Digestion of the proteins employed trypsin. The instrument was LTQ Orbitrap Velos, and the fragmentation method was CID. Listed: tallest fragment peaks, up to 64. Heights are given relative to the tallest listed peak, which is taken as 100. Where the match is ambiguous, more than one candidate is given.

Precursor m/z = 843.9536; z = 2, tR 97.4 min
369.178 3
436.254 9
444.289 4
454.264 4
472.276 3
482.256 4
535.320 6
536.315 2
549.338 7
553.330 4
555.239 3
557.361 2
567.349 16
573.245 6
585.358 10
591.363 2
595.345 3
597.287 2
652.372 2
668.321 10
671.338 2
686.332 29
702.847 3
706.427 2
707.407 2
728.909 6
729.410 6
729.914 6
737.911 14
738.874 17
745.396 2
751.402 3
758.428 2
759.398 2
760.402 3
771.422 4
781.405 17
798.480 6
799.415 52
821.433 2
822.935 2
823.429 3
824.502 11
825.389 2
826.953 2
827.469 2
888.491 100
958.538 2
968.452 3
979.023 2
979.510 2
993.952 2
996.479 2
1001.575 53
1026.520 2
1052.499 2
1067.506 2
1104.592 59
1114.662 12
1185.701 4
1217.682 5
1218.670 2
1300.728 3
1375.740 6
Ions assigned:
y4 444.289
y5 591.363
y8 888.491
y9 1001.575
y10 1114.662
y11 1185.701
y12 1300.728
y13²⁺ 707.407
b6 573.245
b7 686.332
b8 799.415
b4-H2O 369.178
b6-H2O 555.239
b7-H2O 668.321
b8-H2O 781.405
a8 771.422
Top candidate: GESLDAILPEAFAVVR, 99%
PTMs: none; Molecular formula: C76H123N19O24; Calculated mass: 1685.8988 Da; Mass error: -3.7 ppm; Intensity explained: 54%; Order taken from the database: G1-S3, P9-A11, A13-R16